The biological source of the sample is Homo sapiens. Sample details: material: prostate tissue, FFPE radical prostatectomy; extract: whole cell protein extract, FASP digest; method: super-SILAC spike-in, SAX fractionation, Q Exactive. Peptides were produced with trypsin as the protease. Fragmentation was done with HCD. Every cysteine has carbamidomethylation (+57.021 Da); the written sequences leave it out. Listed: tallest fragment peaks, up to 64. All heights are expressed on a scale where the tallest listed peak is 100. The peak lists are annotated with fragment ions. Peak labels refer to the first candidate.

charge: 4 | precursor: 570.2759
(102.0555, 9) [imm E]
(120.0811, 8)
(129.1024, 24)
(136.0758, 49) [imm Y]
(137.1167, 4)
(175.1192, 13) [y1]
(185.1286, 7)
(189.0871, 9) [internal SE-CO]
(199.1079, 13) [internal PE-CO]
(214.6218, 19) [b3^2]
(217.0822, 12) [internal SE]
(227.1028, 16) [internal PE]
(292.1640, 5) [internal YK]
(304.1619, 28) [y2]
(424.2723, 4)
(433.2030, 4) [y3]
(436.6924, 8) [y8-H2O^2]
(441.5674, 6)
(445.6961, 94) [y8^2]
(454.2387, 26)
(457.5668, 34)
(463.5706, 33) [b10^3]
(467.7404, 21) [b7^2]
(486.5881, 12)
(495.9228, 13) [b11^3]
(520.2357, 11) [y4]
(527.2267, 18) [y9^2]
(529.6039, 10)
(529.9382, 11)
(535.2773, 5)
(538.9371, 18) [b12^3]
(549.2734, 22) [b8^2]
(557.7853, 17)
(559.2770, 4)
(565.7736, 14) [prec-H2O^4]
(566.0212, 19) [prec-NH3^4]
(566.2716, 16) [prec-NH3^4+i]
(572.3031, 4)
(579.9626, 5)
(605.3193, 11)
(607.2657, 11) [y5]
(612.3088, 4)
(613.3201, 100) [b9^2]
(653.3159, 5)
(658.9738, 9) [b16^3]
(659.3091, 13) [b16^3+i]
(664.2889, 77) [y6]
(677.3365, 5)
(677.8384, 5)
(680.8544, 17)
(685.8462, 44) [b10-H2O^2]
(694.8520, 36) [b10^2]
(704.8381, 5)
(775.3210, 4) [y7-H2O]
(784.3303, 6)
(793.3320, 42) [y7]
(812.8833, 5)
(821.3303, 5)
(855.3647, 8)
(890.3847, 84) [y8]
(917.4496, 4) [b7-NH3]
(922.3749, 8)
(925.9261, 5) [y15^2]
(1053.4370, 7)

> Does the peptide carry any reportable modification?
Modifications to report: none.

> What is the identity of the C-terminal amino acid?
Arginine, symbol R.

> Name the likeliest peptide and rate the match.
RRDITYEYKYPEGSSEER (0.99)

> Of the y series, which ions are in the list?
y1, y2, y3, y4, y5, y6, y7, y8, y9 and y15.

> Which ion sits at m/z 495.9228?
m/z: 495.9228 | Ion: b11^3 | Description: the first 11 residues (RRDITYEYKYP), charge 3+

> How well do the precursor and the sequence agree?
The calculated m/z equals 570.2738; accordingly, the error equals +3.6 ppm.

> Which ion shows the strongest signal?
The m/z 613.3201 peak is b9^2, meaning the first 9 residues (RRDITYEYK), charge 2+.